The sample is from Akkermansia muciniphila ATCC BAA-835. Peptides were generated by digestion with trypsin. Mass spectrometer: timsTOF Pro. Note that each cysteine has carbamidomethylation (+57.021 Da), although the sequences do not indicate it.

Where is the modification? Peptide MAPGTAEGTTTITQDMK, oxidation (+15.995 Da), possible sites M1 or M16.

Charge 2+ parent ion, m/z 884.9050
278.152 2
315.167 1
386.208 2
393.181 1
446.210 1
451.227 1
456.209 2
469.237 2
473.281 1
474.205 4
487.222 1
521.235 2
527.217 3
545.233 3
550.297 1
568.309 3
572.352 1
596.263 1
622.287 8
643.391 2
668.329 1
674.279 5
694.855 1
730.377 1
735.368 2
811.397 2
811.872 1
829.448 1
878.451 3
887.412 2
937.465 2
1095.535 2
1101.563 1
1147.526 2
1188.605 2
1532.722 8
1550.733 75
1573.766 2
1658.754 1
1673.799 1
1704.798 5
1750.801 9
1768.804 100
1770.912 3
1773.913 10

Assigned site M1: M(ox)APGTAEGTTTITQDMK. Compatible with y5 at 622.287, b7 at 674.279 and y15 at 1550.733: M1. Not compatible: M16.

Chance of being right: 99%
Annotated peaks:
| m/z | ion |
|---|---|
| 1768.804 | precursor |
| 1550.733 | y15 |
| 1532.722 | y15-H2O |
| 622.287 | y5 |
| 674.279 | b7 |
| 474.205 | b5 |
| 545.233 | b6 |
| 735.368 | y6 |
| 521.235 | y4 |
| 456.209 | internal PGTAE |
| 1095.535 | y10 |
| 469.237 | y8++ |
| 1147.526 | b12 |
| 937.465 | y8 |
| 278.152 | y2 |
| 811.397 | y16++ |
| 393.181 | y3 |